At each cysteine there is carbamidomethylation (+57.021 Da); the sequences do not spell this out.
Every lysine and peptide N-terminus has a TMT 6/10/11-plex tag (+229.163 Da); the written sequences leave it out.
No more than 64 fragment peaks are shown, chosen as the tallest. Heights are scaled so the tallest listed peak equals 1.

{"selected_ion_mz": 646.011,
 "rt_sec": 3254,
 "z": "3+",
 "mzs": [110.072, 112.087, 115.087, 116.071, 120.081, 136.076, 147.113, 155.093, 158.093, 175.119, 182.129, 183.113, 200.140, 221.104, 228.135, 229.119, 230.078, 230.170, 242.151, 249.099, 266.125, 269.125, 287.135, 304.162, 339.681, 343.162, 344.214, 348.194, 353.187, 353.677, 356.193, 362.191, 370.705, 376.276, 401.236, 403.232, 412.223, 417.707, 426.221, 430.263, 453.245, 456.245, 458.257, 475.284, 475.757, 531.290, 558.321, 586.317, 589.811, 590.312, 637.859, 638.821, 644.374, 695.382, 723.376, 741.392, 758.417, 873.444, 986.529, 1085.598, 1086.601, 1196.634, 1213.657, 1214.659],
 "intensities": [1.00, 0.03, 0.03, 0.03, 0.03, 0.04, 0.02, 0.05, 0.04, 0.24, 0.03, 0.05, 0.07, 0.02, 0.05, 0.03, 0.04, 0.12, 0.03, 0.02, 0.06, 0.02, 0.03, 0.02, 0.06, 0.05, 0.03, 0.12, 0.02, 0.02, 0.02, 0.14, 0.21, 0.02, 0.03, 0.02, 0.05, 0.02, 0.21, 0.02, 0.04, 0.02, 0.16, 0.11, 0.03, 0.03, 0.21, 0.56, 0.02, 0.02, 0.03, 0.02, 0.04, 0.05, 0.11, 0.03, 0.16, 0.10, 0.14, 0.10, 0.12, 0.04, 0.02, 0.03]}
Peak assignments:
* 175.119 = y1
* 304.162 = y2
* 403.232 = y3
* 531.290 = y4
* 644.374 = y5
* 758.417 = y6
* 873.444 = y7
* 986.529 = y8
* 1085.598 = y9
* 1213.657 = y10
* 344.214 = b1
* 401.236 = b2
* 458.257 = b3
* 586.317 = b4
* 723.376 = b5
* 362.191 = b5(2+)
* 426.221 = b6(2+)
* 475.757 = b7(2+)
* 589.811 = b9(2+)
* 158.093 = y1-NH3
* 287.135 = y2-NH3
* 741.392 = y6-NH3
* 370.705 = y6-H2O(2+)
* 1196.634 = y10-NH3
* 353.187 = b5-H2O(2+)
* 353.677 = b5-NH3(2+)
* 417.707 = b6-NH3(2+)
* 430.263 = a3
* 558.321 = a4
* 695.382 = a5
* 200.140 = internal QV-CO
* 228.135 = internal QV
* 229.119 = internal LD
* 230.078 = internal DN
* 242.151 = internal LQ
* 266.125 = internal QH
* 343.162 = internal LDN
* 356.193 = internal NLQ
* 456.245 = internal QVLD
* 110.072 = imm(H)
* 112.087 = imm(R-NH3)
* 230.170 = tag ion
* 590.312 = b9(2+) isotope
* 1086.601 = y9 isotope
* 1214.659 = y10 isotope
Sequences that fit:
#1 NGGQHQVLDNLQVER (confidence 0.99)
Chemical formula: C78[13C]4H135N26[15N]O27 | Calculated mass: 1935.0125 Da | Bond coverage: 14 of 14 | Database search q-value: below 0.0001 | Neutral mass: 1935.011 Da | Stretches of unproven order: none

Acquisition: Taxon: Drosophila melanogaster. Sample conditions: extract: iPOND streptavidin pull-down of EdU-labelled nascent chromatin; multiplexed conditions: EdU pulse and thymidine chase replicates. Proteins were digested with trypsin. Fragmentation was done with HCD.